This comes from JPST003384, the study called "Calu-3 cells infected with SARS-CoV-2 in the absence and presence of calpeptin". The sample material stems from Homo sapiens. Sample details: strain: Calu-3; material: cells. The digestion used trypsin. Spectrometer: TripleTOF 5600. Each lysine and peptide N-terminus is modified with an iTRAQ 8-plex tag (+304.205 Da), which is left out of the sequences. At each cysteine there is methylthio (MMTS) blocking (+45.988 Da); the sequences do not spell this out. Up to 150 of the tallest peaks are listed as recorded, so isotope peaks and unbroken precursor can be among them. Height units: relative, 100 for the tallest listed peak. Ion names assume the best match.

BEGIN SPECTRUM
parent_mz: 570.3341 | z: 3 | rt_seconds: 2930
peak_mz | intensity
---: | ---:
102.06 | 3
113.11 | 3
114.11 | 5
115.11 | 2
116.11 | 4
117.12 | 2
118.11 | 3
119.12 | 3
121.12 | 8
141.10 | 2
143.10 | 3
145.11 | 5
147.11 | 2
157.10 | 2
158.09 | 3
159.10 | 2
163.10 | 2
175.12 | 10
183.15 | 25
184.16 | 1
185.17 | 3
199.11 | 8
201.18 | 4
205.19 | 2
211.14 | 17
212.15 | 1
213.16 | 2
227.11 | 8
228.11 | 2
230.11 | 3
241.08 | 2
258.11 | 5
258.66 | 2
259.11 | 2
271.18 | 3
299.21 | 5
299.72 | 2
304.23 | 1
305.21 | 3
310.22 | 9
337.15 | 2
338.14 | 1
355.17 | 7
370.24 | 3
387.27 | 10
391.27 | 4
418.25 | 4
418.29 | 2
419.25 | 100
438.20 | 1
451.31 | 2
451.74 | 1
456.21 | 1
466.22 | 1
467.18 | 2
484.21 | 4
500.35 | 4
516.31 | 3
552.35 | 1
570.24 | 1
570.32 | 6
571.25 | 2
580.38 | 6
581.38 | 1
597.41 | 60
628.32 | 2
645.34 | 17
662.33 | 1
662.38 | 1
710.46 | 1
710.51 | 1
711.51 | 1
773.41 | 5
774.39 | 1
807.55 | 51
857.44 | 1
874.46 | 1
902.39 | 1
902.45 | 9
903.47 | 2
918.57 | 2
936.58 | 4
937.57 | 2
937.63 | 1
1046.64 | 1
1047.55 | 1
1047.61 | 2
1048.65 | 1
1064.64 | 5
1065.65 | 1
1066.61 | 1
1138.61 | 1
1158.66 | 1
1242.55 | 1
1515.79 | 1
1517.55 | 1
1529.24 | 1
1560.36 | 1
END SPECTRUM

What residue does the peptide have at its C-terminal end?
Arginine, symbol R.

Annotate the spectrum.
y1 = 175.12, y3 = 387.27, y4 = 500.35, y5 = 597.41, y5(2+) = 299.21, y7 = 807.55, y8 = 936.58, y9 = 1064.64, b1 = 419.25, b2 = 516.31, b3 = 645.34, b4 = 773.41, b5 = 902.45, y1-NH3 = 158.09, y2-NH3 = 271.18, y3-NH3 = 370.24, y5-NH3 = 580.38, y8-H2O = 918.57, y9-H2O = 1046.64, y9-NH3 = 1047.61, b3-NH3 = 628.32, a5 = 874.46, internal PI-CO = 183.15, internal PI = 211.14, internal IV = 213.16, internal EQ-CO = 230.11, internal EQ = 258.11, reporter = 113.11, reporter = 114.11, reporter = 115.11, reporter = 116.11, reporter = 117.12, reporter = 118.11, reporter = 119.12, reporter = 121.12, internal PI isotope = 212.15, y5-NH3 isotope = 581.38, y9 isotope = 1065.65

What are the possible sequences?
NPEQEPIPIVLR
Posterior probability: 99%

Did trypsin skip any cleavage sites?
None present.

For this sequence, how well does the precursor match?
By calculation the m/z is 570.3348, which means an error of -1.3 ppm.